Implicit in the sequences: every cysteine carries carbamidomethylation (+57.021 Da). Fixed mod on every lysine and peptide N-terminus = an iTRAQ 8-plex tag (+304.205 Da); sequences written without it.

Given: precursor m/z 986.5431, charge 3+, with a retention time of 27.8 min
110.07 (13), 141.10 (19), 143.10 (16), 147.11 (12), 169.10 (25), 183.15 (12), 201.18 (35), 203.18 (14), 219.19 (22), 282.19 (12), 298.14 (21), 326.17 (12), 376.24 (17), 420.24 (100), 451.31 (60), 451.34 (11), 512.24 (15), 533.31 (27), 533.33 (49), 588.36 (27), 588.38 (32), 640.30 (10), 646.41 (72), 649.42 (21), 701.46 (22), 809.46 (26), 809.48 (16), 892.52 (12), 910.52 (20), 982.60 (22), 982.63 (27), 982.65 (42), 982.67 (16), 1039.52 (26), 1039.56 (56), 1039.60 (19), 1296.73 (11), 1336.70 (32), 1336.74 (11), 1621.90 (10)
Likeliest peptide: DIIYTEPAEPLDGEQPAILHK (very strong, 99%)
Elemental formula: C120[13C]14H213N31[15N]2O41
Calculated monoisotopic mass: 2956.6007 Da
Precursor mass error: +2.3 ppm
Source protein: Probable glutamyl endopeptidase, chloroplastic (Ahy_A06g027117, A0A445CMP0)
Taxon: Arachis hypogaea
Fragment annotation:
y1+ +K	451.31
y2+ +H	588.38
y3+ +L	701.46
y6+ +PAI	982.63
y12+	1621.90
b1+ +D	420.24
b2+ +I	533.33
b3+ +I	646.41
b4+ +Y	809.46
b5+ +T	910.52
b6+ +E	1039.56
b9+ +PAE	1336.70
b5-H2O+	892.52
internal PA-CO	141.10
internal PA	169.10
internal PLDGE	512.24
imm(H)	110.07

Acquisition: The origin of the sample is Arachis hypogaea. Conditions of this sample: run type: fraction series; material: shell; extract: high-pH reversed-phase peptide fraction; itraq channels: mixed treatment conditions. Protease for the digest: trypsin. MS/MS acquired on TripleTOF 5600.